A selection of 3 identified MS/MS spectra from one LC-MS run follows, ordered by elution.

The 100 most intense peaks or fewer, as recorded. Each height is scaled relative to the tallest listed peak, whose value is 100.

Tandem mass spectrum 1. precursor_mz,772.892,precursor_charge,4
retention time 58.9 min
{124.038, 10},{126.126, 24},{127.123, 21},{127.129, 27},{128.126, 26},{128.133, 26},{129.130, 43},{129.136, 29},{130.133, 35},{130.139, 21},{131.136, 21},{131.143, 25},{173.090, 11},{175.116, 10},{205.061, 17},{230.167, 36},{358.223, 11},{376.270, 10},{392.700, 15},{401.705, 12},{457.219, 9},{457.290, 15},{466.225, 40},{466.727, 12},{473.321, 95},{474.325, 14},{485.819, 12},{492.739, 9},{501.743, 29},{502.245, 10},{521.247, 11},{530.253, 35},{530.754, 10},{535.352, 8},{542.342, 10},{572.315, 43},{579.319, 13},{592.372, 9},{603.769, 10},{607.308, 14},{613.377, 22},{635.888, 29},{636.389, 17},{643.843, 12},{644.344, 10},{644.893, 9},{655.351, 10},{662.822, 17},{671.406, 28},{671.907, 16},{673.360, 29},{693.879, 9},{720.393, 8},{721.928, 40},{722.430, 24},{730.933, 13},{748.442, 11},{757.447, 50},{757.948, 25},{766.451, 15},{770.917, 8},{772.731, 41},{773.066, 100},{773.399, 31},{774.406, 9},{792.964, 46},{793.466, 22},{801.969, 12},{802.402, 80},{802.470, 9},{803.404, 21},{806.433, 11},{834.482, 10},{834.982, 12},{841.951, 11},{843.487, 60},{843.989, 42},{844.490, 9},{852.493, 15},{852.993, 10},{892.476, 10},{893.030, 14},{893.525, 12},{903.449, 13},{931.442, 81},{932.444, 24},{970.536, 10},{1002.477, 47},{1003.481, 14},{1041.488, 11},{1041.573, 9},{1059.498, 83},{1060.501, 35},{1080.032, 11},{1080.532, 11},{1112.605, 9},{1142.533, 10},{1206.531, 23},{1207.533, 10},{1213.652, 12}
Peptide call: [+229.1629]-QVDTEEAGM[+15.9949]VTAATASNVK[+229.1629]AS[+79.9663]PK[+229.1629] - 98%
Modifications: a TMT 6/10/11-plex tag on the N-terminus, oxidation on M9, a TMT 6/10/11-plex tag on K19, phosphorylation on S21 and a TMT 6/10/11-plex tag on K23; Chemical formula: C119[13C]12H222N30[15N]3O47PS; Monoisotopic mass: 3087.5768 Da
Assigned peaks: {"376.27": "y1", "473.32": "y2", "720.39": "y9^2", "770.92": "y10^2", "806.43": "y11^2", "841.95": "y12^2", "892.48": "y13^2", "358.22": "b1", "457.29": "b2", "572.32": "b3", "673.36": "b4", "802.40": "b5", "931.44": "b6", "1002.48": "b7", "1059.50": "b8", "1206.53": "b9", "542.34": "y3-98", "613.38": "y4-98", "485.82": "y5-98^2", "535.35": "y6-98^2", "592.37": "y7-98^2", "635.89": "y8-98^2", "671.41": "y9-98^2", "721.93": "y10-98^2", "757.45": "y11-98^2", "792.96": "y12-98^2", "843.49": "y13-98^2", "893.03": "y14-98^2", "655.35": "b4-18", "1041.49": "b8-18", "1142.53": "b9-64", "774.41": "a5", "903.45": "a6", "173.09": "int(TA)", "205.06": "int(GM[+15.9949])", "230.17": "tag ion", "126.13": "reporter", "127.12": "reporter", "127.13": "reporter", "128.13": "reporter", "128.13": "reporter", "129.13": "reporter", "129.14": "reporter", "130.13": "reporter", "130.14": "reporter", "131.14": "reporter", "131.14": "reporter", "474.33": "y2+i", "636.39": "y8-98^2+i", "671.91": "y9-98^2+i", "722.43": "y10-98^2+i", "757.95": "y11-98^2+i", "793.47": "y12-98^2+i", "803.40": "b5+i", "843.99": "y13-98^2+i", "844.49": "y13-98^2+2i", "893.53": "y14-98^2+i", "932.44": "b6+i", "1003.48": "b7+i", "1060.50": "b8+i", "1207.53": "b9+i"}

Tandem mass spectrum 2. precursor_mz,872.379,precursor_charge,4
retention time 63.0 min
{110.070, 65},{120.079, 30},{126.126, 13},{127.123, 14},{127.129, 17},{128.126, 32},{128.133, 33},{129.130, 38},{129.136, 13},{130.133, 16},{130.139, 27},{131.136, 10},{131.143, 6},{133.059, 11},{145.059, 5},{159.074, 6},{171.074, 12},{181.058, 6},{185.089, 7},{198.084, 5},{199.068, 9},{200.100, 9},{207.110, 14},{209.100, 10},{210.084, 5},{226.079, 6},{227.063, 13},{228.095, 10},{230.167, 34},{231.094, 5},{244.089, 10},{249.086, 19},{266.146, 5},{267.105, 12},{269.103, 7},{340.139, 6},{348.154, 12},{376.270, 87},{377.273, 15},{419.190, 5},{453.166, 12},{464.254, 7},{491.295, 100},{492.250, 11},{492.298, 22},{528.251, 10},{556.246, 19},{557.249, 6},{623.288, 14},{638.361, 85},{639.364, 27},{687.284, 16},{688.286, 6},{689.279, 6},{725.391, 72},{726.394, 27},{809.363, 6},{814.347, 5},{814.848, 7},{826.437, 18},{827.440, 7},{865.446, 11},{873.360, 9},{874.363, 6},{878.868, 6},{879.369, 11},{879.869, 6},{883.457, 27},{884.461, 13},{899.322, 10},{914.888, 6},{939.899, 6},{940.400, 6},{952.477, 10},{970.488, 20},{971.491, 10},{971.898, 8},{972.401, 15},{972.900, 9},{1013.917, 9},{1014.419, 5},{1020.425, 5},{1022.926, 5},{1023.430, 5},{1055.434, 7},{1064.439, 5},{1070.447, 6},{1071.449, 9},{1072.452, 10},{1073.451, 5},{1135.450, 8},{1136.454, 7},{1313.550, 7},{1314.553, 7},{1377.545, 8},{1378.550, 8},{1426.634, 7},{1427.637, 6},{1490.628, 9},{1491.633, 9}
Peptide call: M[+15.9949]TVAHMWFDNQIHEADTTEDQSGTSFDK[+229.1629] - 99%
Modifications: oxidation on M1 and a TMT 6/10/11-plex tag on K28; Chemical formula: C146[13C]4H221N38[15N]O53S2; Monoisotopic mass: 3485.5343 Da
Assigned peaks: {"376.27": "y1", "491.30": "y2", "638.36": "y3", "725.39": "y4", "826.44": "y5", "883.46": "y6", "970.49": "y7", "249.09": "b2", "348.15": "b3", "419.19": "b4", "556.25": "b5", "687.28": "b6", "1020.43": "b8", "1135.45": "b9", "1377.55": "b11", "689.28": "b11^2", "1490.63": "b12", "814.35": "b13^2", "878.87": "b14^2", "971.90": "b16^2", "865.45": "y6-18", "952.48": "y7-18", "1426.63": "y11-17", "185.09": "b2-64", "492.25": "b5-64", "623.29": "b6-64", "809.36": "b7-64", "1071.45": "b9-64", "1313.55": "b11-64", "1013.92": "b17-17^2", "1064.44": "b18-17^2", "528.25": "a5", "145.06": "int(SG)", "159.07": "int(GT)", "209.10": "int(AH)", "231.09": "int(TE)", "244.09": "int(DQ)", "267.11": "int(HE)", "269.10": "int(HM)", "340.14": "int(AHM)", "453.17": "int(HEAD)", "110.07": "immonium H", "120.08": "immonium F", "230.17": "tag ion", "126.13": "reporter", "127.12": "reporter", "127.13": "reporter", "128.13": "reporter", "128.13": "reporter", "129.13": "reporter", "129.14": "reporter", "130.13": "reporter", "130.14": "reporter", "131.14": "reporter", "131.14": "reporter", "377.27": "y1+i", "492.30": "y2+i", "557.25": "b5+i", "639.36": "y3+i", "688.29": "b6+i", "726.39": "y4+i", "814.85": "b13^2+i", "827.44": "y5+i", "879.37": "b14^2+i", "879.87": "b14^2+2i", "884.46": "y6+i", "971.49": "y7+i", "972.40": "b16^2+i", "972.90": "b16^2+2i", "1014.42": "b17-17^2+i", "1072.45": "b9-64+i", "1073.45": "b9-64+2i", "1136.45": "b9+i", "1314.55": "b11-64+i", "1378.55": "b11+i", "1427.64": "y11-17+i", "1491.63": "b12+i"}

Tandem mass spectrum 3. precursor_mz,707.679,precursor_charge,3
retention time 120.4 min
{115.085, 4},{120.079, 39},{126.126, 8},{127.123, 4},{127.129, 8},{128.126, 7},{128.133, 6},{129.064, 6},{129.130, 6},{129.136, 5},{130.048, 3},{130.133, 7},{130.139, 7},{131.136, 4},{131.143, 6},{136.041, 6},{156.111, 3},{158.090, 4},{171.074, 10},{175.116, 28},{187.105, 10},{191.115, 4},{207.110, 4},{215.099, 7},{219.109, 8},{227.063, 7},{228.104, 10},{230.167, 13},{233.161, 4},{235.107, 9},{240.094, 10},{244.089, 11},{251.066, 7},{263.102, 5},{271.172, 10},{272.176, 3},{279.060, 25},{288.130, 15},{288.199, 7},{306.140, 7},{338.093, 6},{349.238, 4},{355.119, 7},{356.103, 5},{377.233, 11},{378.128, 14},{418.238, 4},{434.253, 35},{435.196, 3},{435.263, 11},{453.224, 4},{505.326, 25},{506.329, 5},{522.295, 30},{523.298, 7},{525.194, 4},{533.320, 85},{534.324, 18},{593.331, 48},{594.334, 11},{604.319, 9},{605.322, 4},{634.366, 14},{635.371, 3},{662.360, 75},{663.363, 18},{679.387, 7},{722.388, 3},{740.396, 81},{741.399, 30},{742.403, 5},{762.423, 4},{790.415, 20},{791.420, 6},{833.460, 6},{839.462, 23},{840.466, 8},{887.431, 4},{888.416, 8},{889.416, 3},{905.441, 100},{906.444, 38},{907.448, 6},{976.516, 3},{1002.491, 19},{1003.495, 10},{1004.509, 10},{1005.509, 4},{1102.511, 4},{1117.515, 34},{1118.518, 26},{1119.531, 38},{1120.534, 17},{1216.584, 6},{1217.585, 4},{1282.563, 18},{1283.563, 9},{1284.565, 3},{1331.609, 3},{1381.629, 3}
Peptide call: [+229.1629]-FGVEQDVDM[+31.9898]VFASFIR - 90%
Modifications: a TMT 6/10/11-plex tag on the N-terminus and dioxidation on M9; Chemical formula: C93[13C]4H146N21[15N]O29S; Monoisotopic mass: 2120.0451 Da
Assigned peaks: {"175.12": "y1", "288.20": "y2", "435.26": "y3", "522.30": "y4", "593.33": "y5", "740.40": "y6", "839.46": "y7", "1002.49": "y8", "1117.52": "y9", "1216.58": "y10", "1331.61": "y11", "377.23": "b1", "434.25": "b2", "533.32": "b3", "662.36": "b4", "790.42": "b5", "905.44": "b6", "1004.51": "b7", "1119.53": "b8", "1282.56": "b9", "1381.63": "b10", "158.09": "y1-17", "271.17": "y2-17", "418.24": "y3-17", "722.39": "y6-18", "887.43": "b6-18", "888.42": "b6-17", "1102.51": "b8-17", "349.24": "a1", "505.33": "a3", "634.37": "a4", "762.42": "a5", "976.52": "a7", "187.11": "int(DV-28)", "191.12": "int(FA-28)", "215.10": "int(DV)", "219.11": "int(FA)", "235.11": "int(M[+31.9898]V-28)", "244.09": "int(QD)", "251.07": "int(DM[+31.9898]-28)", "263.10": "int(M[+31.9898]V)", "279.06": "int(DM[+31.9898])", "288.13": "int(FAS-18)", "306.14": "int(FAS)", "378.13": "int(VDM[+31.9898])", "525.19": "int(DM[+31.9898]VF)", "120.08": "immonium F", "230.17": "tag ion", "126.13": "reporter", "127.12": "reporter", "127.13": "reporter", "128.13": "reporter", "128.13": "reporter", "129.13": "reporter", "129.14": "reporter", "130.13": "reporter", "130.14": "reporter", "131.14": "reporter", "131.14": "reporter", "272.18": "y2-17+i", "506.33": "a3+i", "523.30": "y4+i", "534.32": "b3+i", "594.33": "y5+i", "635.37": "a4+i", "663.36": "b4+i", "741.40": "y6+i", "742.40": "y6+2i", "791.42": "b5+i", "840.47": "y7+i", "889.42": "b6-17+i", "906.44": "b6+i", "907.45": "b6+2i", "1003.50": "y8+i", "1005.51": "b7+i", "1118.52": "y9+i", "1120.53": "b8+i", "1217.59": "y10+i", "1283.56": "b9+i", "1284.57": "b9+2i"}

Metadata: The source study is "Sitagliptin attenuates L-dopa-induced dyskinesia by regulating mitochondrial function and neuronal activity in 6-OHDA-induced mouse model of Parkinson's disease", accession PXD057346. Organism: Mus musculus. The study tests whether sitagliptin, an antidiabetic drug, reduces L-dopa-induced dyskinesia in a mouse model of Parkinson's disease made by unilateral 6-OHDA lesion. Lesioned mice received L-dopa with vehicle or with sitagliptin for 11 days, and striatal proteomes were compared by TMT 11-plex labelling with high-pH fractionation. Conditions of this sample: run type: fraction series; material: striatum; mixed conditions: vehicle + L-dopa and sitagliptin + L-dopa; fraction: fraction 09. The protease used was trypsin. Note that the data were acquired on Orbitrap Exploris 240 with HCD fragmentation.